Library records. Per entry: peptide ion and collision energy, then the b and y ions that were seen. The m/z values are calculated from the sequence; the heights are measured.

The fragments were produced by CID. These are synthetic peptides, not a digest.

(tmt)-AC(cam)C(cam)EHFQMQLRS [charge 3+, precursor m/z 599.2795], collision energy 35
262.151 20 y2
301.207 20 b1
375.235 40 y3
381.700 50 y6^2+
444.189 999 b5^2+
455.234 30 y7^2+
461.238 90 b2
503.294 270 y4
517.723 270 b6^2+
523.764 220 y8^2+
581.752 529 b7^2+
588.285 170 y9^2+
621.269 100 b3
634.334 340 y5
647.272 90 b8^2+
668.300 70 y10^2+
711.302 190 b9^2+
748.316 30 y11^2+
750.311 519 b4
762.393 609 y6
767.844 70 b10^2+
887.370 100 b5
909.461 470 y7
1034.439 30 b6
1046.520 30 y8

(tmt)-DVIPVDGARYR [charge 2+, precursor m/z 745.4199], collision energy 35
311.675 60 y5^2+
338.182 30 y2
345.197 220 b1
444.266 210 b2
467.249 120 y8^2+
494.283 20 y3
523.791 10 y9^2+
557.350 500 b3
565.320 10 y4
573.325 490 y10^2+
576.832 30 b9^2+
622.342 929 y5
654.402 40 b4
658.364 300 b10^2+
753.471 30 b5
868.498 999 b6
933.490 190 y8
996.556 10 b8
1046.574 40 y9
1145.643 70 y10
1152.657 20 b9
1315.721 80 b10

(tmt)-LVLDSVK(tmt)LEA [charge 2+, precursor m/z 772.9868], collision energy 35
343.254 230 b1
442.323 240 b2
555.407 130 b3
607.400 350 b7^2+
663.942 440 b8^2+
670.434 699 b4
689.440 160 y4
728.463 999 b9^2+
757.466 80 b5
788.508 60 y5
856.534 70 b6
875.540 659 y6
990.567 210 y7
1103.651 260 y8
1202.719 230 y9

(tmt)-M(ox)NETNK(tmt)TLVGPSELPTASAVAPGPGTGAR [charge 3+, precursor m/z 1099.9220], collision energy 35
615.321 83 y7
647.347 42 b7^2+
655.347 42 y15^2+
703.889 125 b8^2+
712.374 583 y8
721.339 291 b4
753.424 333 b9^2+
781.934 166 b10^2+
783.411 333 y9
868.452 42 y19^2+
873.977 42 b12^2+
882.479 166 y10
896.963 125 y20^2+
938.498 375 b13^2+
946.497 42 y21^2+
953.516 125 y11
995.040 958 b14^2+
1040.548 166 y12
1043.566 42 b15^2+
1053.563 83 y23^2+
1111.585 42 y13
1129.609 83 b17^2+
1173.125 42 b18^2+
1208.643 125 b19^2+
1212.633 83 y14
1258.177 416 b20^2+
1289.214 42 y25^2+
1293.687 500 b7
1309.686 999 y15
1339.737 83 y26^2+
1406.771 83 b8
1422.770 125 y16
1461.280 42 y28^2+
1505.840 125 b9
1562.861 83 b10
1735.897 83 y19
1792.919 208 y20

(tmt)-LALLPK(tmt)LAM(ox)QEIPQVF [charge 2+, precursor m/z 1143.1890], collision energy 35
343.254 20 b1
414.291 50 b2
490.266 120 y4
527.375 120 b3
603.350 20 y5
639.949 20 b8^2+
640.460 180 b4
713.467 20 b9^2+
737.512 20 b5
774.937 10 y11^2+
777.496 20 b10^2+
842.018 380 b11^2+
898.560 999 b12^2+
936.547 20 y14^2+
947.086 40 b13^2+
1007.487 30 y8
1011.115 180 b14^2+
1060.650 420 b15^2+
1078.524 30 y9
1094.770 90 b6
1207.854 60 b7
1278.891 40 b8
1425.927 40 b9
1553.985 20 b10
1645.918 150 y12
1683.028 20 b11
1759.003 10 y13
1796.112 280 b12

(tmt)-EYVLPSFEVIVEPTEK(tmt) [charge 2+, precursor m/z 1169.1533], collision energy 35
359.213 110 b1
376.276 70 y1
505.318 40 y2
522.276 370 b2
606.366 20 y3
621.345 649 b3
703.419 759 y4
734.429 909 b4
831.481 30 b5
832.461 290 y5
918.513 50 b6
931.530 280 y6
1044.614 230 y7
1065.582 70 b7
1143.682 130 y8
1194.624 150 b8
1272.725 110 y9
1293.693 220 b9
1406.777 210 b10
1419.793 50 y10
1505.845 210 b11
1506.825 230 y11
1603.878 999 y12
1634.888 300 b12
1716.962 170 y13
1816.031 40 y14
1962.031 20 b15
1979.094 30 y15

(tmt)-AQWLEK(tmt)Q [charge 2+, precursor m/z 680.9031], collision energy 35
301.207 230 b1
373.734 20 y4^2+
429.266 270 b2
466.774 10 y5^2+
504.334 310 y2
530.803 50 y6^2+
607.869 999 b6^2+
615.345 350 b3
633.377 270 y3
728.429 160 b4
746.461 320 y4
857.472 310 b5
932.540 280 y5
1060.599 190 y6

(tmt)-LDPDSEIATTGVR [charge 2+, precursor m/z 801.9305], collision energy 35
343.254 90 b1
458.281 799 b2
533.304 10 y5
604.341 30 y6
670.361 270 b4
717.425 100 y7
757.393 10 b5
846.468 10 y8
886.436 80 b6
933.500 380 y9
999.520 40 b7
1048.527 10 y10
1070.557 40 b8
1145.580 999 y11
1171.604 20 b9
1260.607 80 y12
1329.674 10 b11
1428.742 20 b12

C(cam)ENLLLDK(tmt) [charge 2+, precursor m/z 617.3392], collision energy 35
290.081 81 b2
359.239 48 y4^2+
376.276 628 y1
404.123 145 b3
415.781 32 y5^2+
472.803 81 y6^2+
491.303 935 y2
517.208 419 b4
537.324 32 y7^2+
604.387 999 y3
630.292 258 b5
717.471 580 y4
743.376 564 b6
830.555 129 y5
858.403 161 b7
944.598 177 y6